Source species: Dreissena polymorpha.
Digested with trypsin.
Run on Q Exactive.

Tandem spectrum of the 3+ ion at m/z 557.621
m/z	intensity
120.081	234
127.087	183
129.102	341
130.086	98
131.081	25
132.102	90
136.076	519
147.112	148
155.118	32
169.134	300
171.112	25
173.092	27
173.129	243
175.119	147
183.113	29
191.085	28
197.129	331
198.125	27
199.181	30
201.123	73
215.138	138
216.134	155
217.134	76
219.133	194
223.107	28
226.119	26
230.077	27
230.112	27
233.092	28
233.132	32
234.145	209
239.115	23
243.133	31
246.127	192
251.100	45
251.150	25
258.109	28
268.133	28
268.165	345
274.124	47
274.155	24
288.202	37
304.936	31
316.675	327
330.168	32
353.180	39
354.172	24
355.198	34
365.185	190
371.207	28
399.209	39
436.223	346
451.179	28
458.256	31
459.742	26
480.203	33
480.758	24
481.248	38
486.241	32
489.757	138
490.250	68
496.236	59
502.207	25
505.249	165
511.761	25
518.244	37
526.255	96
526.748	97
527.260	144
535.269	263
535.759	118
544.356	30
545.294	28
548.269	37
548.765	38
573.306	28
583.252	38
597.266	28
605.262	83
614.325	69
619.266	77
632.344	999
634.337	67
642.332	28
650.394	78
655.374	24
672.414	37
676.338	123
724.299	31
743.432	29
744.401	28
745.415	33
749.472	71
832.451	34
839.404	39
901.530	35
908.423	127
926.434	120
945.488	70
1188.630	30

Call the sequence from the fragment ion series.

Precursor at m/z 557.621 and 3+, hence neutral mass 1669.841 Da.

From a start of water plus a proton (19.018), the y ions read from the C-terminal end:
y1 147.112: +128.094 = K
y2 234.145: +87.033 = S
y3 365.185: +131.040 = M
y4 436.223: +71.038 = A
y6 632.344: +196.121 = tentatively P + V, order unknown
y7 745.415: +113.071 = L/I
y8 832.451: +87.036 = S
What remains between the final y ion and the whole peptide (MH+)? 838.40 = a stretch that the mass alone does not identify

b series, N-terminal residue first, counted from a proton (1.007):
b2 216.134: +215.127 = tentatively K + S, order unknown
b4 458.256: +242.122 = tentatively E + L/I, or K + N, order unknown
b5 545.294: +87.038 = S
b6 676.338: +131.044 = M
b7 839.404: +163.066 = Y
b8 926.434: +87.030 = S

From these steps alone: [215.127][242.122]SMYSL[196.121]AMSK. Leu and Ile weigh the same, so both are written L.

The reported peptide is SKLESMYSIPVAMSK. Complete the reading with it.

SK weighs 215.127, for the gap of 215.127.
LE weighs 242.127, for the gap of 242.122.
PV weighs 196.121, for the gap of 196.121.
Whole peptide: calculated 1669.842 Da, measured 1669.841.

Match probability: 0.99
Annotation: y1 at 147.112, y2 at 234.145, y3 at 365.185, y4 at 436.223, y6 at 632.344, y6^2 at 316.675, y7 at 745.415, y8 at 832.451, b2 at 216.134, b4 at 458.256, b5 at 545.294, b6 at 676.338, b7 at 839.404, b8 at 926.434, y1-H2O at 129.102, y1-NH3 at 130.086, y6-H2O at 614.325, y9-NH3^2 at 489.757, b2-H2O at 198.125, b8-H2O at 908.423, int PVA at 268.165, int LES at 330.168, int PVAM at 399.209, int PVAMS at 486.241, imm Y at 136.076